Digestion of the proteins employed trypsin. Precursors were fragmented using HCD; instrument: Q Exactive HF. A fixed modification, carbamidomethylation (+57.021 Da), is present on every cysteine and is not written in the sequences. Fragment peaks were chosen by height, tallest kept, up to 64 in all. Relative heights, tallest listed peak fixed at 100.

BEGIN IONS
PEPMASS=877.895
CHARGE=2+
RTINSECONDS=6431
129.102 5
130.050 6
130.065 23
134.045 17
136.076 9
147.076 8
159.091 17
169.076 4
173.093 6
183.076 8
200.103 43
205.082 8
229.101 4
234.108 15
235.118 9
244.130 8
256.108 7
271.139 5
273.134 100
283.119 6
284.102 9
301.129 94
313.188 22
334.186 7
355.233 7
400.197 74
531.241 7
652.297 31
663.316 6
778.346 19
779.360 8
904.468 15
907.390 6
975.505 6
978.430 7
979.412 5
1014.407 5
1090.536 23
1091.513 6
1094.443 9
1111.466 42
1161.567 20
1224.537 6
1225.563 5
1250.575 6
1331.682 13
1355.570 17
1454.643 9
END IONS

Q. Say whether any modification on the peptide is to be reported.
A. No, none.

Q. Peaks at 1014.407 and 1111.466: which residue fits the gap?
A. The residue mass of proline (P) is 97.053, which matches the gap of 97.059.

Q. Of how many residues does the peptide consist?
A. Residue count: 15.

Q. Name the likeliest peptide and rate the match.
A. NWVMIPHVTNNDEAD
Probability correct: 0.99

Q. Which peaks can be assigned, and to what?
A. {"134.05": "y1", "205.08": "y2", "1014.41": "y9", "1111.47": "y10", "1224.54": "y11", "1355.57": "y12", "1454.64": "y13", "301.13": "b2", "400.20": "b3", "531.24": "b4", "1094.44": "y10-NH3", "283.12": "b2-H2O", "284.10": "b2-NH3", "273.13": "a2", "235.12": "int. PH", "334.19": "int. PHV", "663.32": "int. PHVTNN", "159.09": "Imm-W"}

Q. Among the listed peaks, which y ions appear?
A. y1, y2, y9, y10, y11, y12 and y13.

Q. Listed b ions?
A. b2, b3 and b4.